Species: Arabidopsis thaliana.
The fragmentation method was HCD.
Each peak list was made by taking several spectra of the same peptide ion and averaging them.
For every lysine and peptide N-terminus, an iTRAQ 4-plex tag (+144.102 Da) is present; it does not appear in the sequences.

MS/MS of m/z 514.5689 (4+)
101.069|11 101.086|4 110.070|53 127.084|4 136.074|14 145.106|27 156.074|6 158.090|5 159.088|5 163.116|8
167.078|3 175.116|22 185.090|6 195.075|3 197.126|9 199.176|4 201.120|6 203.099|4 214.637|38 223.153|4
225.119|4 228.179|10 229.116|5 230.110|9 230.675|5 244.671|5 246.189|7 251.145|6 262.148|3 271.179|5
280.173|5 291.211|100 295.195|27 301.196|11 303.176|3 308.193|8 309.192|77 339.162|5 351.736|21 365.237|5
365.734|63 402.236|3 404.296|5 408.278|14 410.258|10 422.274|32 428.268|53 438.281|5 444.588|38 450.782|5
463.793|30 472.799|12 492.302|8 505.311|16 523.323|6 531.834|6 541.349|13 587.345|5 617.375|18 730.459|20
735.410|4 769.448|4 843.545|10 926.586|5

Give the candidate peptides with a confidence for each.
AKEIITTQIDILHK
Probability correct: 99%

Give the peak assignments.
291.211 y1
428.268 y2
214.637 y2^2+
541.349 y3
271.179 y3^2+
244.671 b2^2+
617.375 b3
309.192 b3^2+
730.459 b4
365.734 b4^2+
843.545 b5
422.274 b5^2+
472.799 b6^2+
523.323 b7^2+
587.345 b8^2+
410.258 y2-H2O
926.586 b6-H2O
463.793 b6-H2O^2+
185.090 int. TT-H2O
201.120 int. ID-CO
203.099 int. TT
223.153 int. LH-CO
229.116 int. ID
230.110 int. TQ
251.145 int. LH
402.236 int. KE
101.069 imm(Q)
110.070 imm(H)
145.106 tag ion

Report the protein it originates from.
ATP-dependent zinc metalloprotease FTSH 5, chloroplastic (FTSH5, Q9FH02), residues 661 to 674.

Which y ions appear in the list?
y1, y2 and y3.

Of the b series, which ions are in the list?
b2, b3, b4, b5, b6, b7 and b8.